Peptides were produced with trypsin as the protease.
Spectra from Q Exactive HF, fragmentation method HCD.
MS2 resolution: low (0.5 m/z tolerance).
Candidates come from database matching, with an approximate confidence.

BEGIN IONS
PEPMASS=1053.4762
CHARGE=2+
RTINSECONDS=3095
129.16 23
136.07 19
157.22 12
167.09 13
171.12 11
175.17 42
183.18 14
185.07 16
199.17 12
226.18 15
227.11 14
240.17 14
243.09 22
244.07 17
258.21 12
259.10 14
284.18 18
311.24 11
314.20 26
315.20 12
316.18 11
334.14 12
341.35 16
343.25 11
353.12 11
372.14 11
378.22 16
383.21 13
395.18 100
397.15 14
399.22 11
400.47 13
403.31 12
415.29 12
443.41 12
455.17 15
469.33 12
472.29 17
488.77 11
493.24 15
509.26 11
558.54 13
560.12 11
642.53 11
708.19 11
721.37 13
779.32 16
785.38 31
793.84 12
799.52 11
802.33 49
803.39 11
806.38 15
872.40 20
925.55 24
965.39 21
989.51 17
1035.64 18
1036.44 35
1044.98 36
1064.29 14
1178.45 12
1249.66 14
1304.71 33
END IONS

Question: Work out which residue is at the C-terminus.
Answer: R = arginine.

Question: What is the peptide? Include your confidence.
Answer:
#1 RGEENTDYVNASFIDGYR | 99%

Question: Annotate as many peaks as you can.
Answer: {"175.17": "y1", "395.18": "y3", "1304.71": "y11", "343.25": "b3", "472.29": "b4", "802.33": "b7", "965.39": "b8", "1178.45": "b10", "1249.66": "b11", "157.22": "y1-18", "378.22": "y3-17", "493.24": "y4-17", "455.17": "b4-17", "785.38": "b7-17", "129.16": "a1", "136.07": "imm. Y", "803.39": "b7 iso1"}

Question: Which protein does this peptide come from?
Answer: Receptor-type tyrosine-protein phosphatase alpha (PTPRA, P18433), residues 581 to 598.

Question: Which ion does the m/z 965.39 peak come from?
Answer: That's b8 at m/z 965.39, in other words the first 8 residues (RGEENTDY), charge 1+.